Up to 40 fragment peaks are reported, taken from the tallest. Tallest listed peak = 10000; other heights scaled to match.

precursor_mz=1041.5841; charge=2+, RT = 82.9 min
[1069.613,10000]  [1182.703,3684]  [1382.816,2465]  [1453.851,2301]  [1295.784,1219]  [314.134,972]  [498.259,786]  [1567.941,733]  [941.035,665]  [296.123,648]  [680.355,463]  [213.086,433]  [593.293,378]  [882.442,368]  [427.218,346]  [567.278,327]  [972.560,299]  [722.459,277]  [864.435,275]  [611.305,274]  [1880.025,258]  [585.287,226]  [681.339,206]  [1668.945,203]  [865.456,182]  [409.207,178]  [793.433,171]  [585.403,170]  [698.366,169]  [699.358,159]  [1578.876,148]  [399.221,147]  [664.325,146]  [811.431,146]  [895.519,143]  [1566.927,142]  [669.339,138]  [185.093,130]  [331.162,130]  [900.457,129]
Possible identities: {"TTPDTLASLLPSYHALIIR": 0.99}
Modified residues: none
Error: +0.7 ppm
Backbone bonds with an ion: 9 of 18
Order not shown by the fragments: T1-T5, S12-Y13, A15-R19
Annotated peaks: 1069.613 [y9], 1182.703 [y10], 1382.816 [y12], 1453.851 [y13], 1295.784 [y11], 314.134 [TPD internal], 296.123 [TPD-H2O internal], 213.086 [PD internal], 882.442 [b9-H2O], 427.218 [PDTL internal], 972.560 [y8], 722.459 [y6], 611.305 [b6-H2O], 585.287 [PDTLAS internal], 585.403 [y5], 1566.927 [y14], 669.339 [PSYHAL internal], 185.093 [b2-H2O], 900.457 [b9]

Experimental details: The material is from Sordaria macrospora. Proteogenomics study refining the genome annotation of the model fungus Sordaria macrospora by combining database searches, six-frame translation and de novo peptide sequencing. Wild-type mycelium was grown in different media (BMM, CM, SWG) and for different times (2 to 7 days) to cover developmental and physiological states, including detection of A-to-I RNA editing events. Conditions of this sample: strain: R19027 (wild type); genotype: wild type; genome: PRJNA391581; material: mycelium; time: 7 days; medium: BMM liquid medium; method: trypsin digestion, pH 8. The protein sample was treated with trypsin for digestion.